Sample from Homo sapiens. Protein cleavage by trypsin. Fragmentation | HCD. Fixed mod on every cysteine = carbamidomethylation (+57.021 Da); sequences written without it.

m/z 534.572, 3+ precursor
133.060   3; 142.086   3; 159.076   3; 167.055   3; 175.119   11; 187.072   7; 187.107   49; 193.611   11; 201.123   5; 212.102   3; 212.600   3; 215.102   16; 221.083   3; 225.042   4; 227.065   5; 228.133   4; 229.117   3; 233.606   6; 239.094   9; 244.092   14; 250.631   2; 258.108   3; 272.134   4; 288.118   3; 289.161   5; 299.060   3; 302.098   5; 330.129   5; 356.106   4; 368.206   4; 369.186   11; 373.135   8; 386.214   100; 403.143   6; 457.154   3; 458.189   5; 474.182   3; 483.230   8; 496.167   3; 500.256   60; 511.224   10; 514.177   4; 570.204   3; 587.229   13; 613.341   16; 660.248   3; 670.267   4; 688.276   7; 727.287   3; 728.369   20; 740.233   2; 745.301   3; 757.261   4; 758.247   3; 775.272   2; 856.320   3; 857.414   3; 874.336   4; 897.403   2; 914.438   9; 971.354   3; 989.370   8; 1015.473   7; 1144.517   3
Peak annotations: 175.119 [y1 +R], 289.161 [y2 +N], 386.214 [y3 +P], 193.611 [y3^2], 500.256 [y4 +N], 250.631 [y4^2], 613.341 [y5 +L], 728.369 [y6 +D], 857.414 [y7 +E], 914.438 [y8 +G], 1015.473 [y9 +T], 1144.517 [y10 +E], 215.102 [b2 +DV], 330.129 [b3 +D], 458.189 [b4 +Q], 587.229 [b5 +E], 688.276 [b6 +T], 745.301 [b7 +G], 874.336 [b8 +E], 989.370 [b9 +D], 272.134 [y2-NH3], 368.206 [y3-H2O], 369.186 [y3-NH3], 483.230 [y4-NH3], 897.403 [y8-NH3], 570.204 [b5-NH3], 670.267 [b6-H2O], 727.287 [b7-H2O], 856.320 [b8-H2O], 971.354 [b9-H2O], 187.107 [a2], 159.076 [internal TG], 187.072 [internal GE], 201.123 [internal DL-CO], 212.102 [internal NP], 228.133 [internal LN], 229.117 [internal DL], 244.092 [internal DQ], 258.108 [internal QE], 288.118 [internal ETG], 302.098 [internal GED], 373.135 [internal DQE], 403.143 [internal TGED], 474.182 [internal DQET]
Candidate sequences:
- DVDQETGEDLNPNR - 0.99
PTMs: none
Formula: C63H100N20O29
Monoisotopic mass: 1600.6965 Da
Bond coverage: 12 of 13
Source protein: ATP-dependent RNA helicase DHX8 (DHX8, Q14562)
Protein positions: 337-350
Species: Homo sapiens
Precursor neutral mass: 1600.694 Da
Order not shown by the fragments: D1-V2